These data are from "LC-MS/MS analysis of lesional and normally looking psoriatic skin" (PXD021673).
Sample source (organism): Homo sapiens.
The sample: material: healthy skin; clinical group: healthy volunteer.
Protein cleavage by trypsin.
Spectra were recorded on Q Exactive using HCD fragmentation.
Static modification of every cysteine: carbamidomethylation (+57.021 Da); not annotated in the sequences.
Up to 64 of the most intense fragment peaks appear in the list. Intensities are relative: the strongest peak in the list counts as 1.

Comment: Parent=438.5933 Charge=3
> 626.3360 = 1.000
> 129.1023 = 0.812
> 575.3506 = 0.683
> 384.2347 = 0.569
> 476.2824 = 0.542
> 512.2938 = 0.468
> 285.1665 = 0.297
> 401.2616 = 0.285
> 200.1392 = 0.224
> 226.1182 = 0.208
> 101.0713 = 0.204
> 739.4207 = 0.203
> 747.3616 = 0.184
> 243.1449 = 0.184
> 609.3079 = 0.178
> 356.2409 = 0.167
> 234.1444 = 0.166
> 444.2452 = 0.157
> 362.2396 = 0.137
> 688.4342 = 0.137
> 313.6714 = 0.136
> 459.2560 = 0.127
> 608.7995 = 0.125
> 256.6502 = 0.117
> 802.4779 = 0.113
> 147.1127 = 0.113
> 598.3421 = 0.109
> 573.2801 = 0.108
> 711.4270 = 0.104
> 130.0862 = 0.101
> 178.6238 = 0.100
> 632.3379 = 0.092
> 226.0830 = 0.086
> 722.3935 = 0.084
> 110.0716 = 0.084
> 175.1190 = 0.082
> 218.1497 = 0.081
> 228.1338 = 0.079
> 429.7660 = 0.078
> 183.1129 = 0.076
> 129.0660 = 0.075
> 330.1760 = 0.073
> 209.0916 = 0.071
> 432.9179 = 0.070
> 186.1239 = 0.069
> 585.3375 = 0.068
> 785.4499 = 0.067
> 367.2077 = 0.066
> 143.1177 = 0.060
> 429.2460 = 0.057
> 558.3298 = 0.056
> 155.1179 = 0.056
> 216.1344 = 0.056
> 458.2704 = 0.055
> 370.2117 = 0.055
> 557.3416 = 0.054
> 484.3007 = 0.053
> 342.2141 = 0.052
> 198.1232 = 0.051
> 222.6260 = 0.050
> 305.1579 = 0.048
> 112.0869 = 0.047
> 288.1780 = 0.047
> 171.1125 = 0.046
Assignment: RQVQNLVNKSK
Est. probability: 99%
Calculated monoisotopic mass: 1312.7575 Da; Intensity explained: 77%; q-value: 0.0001; Source protein: Desmoplakin (DSP, P15924); Location: 433-443; Precursor neutral mass: 1312.758 Da
Annotation:
y1: 147.1127
y2: 234.1444
y3: 362.2396
y4: 476.2824
y5: 575.3506
y5 2+: 288.1780
y6: 688.4342
y7: 802.4779
b2: 285.1665
b3: 384.2347
b4: 512.2938
b4 2+: 256.6502
b5: 626.3360
b5 2+: 313.6714
b6: 739.4207
b6 2+: 370.2117
y1-H2O: 129.1023
y1-NH3: 130.0862
y2-H2O: 216.1344
y4-H2O: 458.2704
y4-NH3: 459.2560
y5-H2O: 557.3416
y7-NH3: 785.4499
b3-NH3: 367.2077
b5-NH3: 609.3079
b5-NH3 2+: 305.1579
b6-NH3: 722.3935
a3: 356.2409
a4: 484.3007
a5: 598.3421
a6: 711.4270
precursor-NH3 3+: 432.9179
internal QV-CO: 200.1392
internal QV: 228.1338
internal NK: 243.1449
internal NKS: 330.1760
internal VNK: 342.2141
internal VNKS: 429.2460
imm(Q): 101.0713
imm(R-NH3): 112.0869